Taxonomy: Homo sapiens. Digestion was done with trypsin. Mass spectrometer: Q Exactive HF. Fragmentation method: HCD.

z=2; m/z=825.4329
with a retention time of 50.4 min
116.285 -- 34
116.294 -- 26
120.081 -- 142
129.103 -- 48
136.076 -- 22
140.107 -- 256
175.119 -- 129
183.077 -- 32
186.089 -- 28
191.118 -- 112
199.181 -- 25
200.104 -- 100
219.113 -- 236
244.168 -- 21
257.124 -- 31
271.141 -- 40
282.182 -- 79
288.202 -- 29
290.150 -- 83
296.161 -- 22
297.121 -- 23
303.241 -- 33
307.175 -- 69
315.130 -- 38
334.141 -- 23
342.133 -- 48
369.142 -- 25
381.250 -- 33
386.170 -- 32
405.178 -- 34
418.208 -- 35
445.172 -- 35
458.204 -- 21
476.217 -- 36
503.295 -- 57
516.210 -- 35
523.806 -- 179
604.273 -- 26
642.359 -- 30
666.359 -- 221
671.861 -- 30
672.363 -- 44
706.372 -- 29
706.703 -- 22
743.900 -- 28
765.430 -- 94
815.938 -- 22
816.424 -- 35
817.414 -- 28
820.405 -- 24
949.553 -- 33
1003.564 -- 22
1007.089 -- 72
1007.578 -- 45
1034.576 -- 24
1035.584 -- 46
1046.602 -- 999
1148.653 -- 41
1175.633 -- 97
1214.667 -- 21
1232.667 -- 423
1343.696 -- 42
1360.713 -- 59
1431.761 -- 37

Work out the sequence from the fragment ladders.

At charge 2+, a precursor m/z of 825.4329 gives a neutral mass of 1648.851 Da.

y series, C-terminal residue first, counted from water plus a proton (19.018):
y1 175.119: +156.101 = R
y2 288.202: +113.083 = L/I
y4 503.295: +215.093 = a gap consistent with N + T, or Q + S
y5 666.359: +163.064 = Y
y6 765.430: +99.071 = V
y? 949.553: +184.123 = a gap consistent with A + L/I
y? 1046.602: +97.049 = P
y? 1175.633: +129.031 = E
y? 1232.667: +57.034 = G
y? 1360.713: +128.046 = Q
y? 1431.761: +71.048 = A
Gap from the last y ion to MH+: 218.10 = a gap consistent with A + F

b series (read from the N-terminus; start 1.007, a proton):
b2 219.113: +218.106 = a gap consistent with A + F
b3 290.150: +71.037 = A
b4 418.208: +128.058 = Q
b? 604.273: +186.065 = a gap consistent with W, or A + D, or E + G

Together the steps give [218.106]AQGEP[184.123]VY[215.093]LR, with each open stretch written as its mass. I and L are not distinguished.

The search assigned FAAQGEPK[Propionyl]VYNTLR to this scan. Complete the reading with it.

Gap 218.106 -> FA (218.106)
Gap 184.123 -> K[Propionyl] (184.121)
Gap 215.093 -> NT (215.091)
Peptide mass: 1648.857 Da (calculated).

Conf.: very likely
Peak assignments:
120.08	imm F
136.08	imm Y
175.12	y1
186.09	int. QG
191.12	a2
200.10	int. AQ
219.11	b2
257.12	int. AQG
271.14	int. AAQ
282.18	int. PK[Propionyl]
288.20	y2
290.15	b3
297.12	int. QGE-18
315.13	int. QGE
381.25	int. PK[Propionyl]V
386.17	int. AQGE
418.21	b4
458.20	b5-17
503.30	y4
523.81	y8^2
604.27	b6
666.36	y5
671.86	y11-18^2
672.36	y11-18^2+i
765.43	y6
816.42	prec-18^2
949.55	y7
1046.60	y8
1175.63	y9
1214.67	y10-18
1232.67	y10
1343.70	y11-17
1360.71	y11
1431.76	y12